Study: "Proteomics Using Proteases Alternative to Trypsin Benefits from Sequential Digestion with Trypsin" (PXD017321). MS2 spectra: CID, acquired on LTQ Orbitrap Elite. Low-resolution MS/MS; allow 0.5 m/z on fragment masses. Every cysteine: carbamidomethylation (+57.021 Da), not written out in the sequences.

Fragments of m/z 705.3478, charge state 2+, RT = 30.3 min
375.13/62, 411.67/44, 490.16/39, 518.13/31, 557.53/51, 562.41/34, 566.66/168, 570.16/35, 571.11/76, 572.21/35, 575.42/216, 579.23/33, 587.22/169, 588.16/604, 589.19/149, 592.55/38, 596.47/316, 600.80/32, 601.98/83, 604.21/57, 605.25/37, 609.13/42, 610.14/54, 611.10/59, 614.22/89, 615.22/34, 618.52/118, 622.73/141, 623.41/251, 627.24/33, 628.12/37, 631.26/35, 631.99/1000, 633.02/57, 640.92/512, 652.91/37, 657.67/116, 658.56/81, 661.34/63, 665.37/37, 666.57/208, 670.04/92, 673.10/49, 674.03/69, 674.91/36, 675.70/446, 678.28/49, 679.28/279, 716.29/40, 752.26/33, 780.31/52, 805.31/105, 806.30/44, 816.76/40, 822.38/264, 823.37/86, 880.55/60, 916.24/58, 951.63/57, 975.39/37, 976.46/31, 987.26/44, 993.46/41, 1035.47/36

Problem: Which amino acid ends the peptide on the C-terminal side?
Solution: Glutamate, E.

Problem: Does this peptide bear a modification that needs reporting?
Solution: Modifications to report: none.

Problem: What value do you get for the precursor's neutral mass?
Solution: Applying (m/z − 1.00728) × 2 yields 1408.681 Da.

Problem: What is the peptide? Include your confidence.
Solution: RSSAADAGYRRAE
Confidence: near certain, 99%

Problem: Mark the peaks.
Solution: 375.13 -> y(3) | 588.16 -> b(6) | 589.19 -> b(6) isotope | 596.47 -> b(11) 2+ | 618.52 -> y(12)-H2O 2+ | 631.99 -> b(12) 2+ | 716.29 -> b(8) | 805.31 -> y(7)-NH3 | 806.30 -> y(7)-NH3 isotope | 822.38 -> y(7) | 823.37 -> y(7) isotope | 1035.47 -> b(10)

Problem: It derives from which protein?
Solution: Small ribosomal subunit protein eS10B (rps1002, O13614), residues 110 to 122.

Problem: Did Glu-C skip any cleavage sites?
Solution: Count: 0.

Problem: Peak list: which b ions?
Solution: b6, b8, b10, b11 and b12.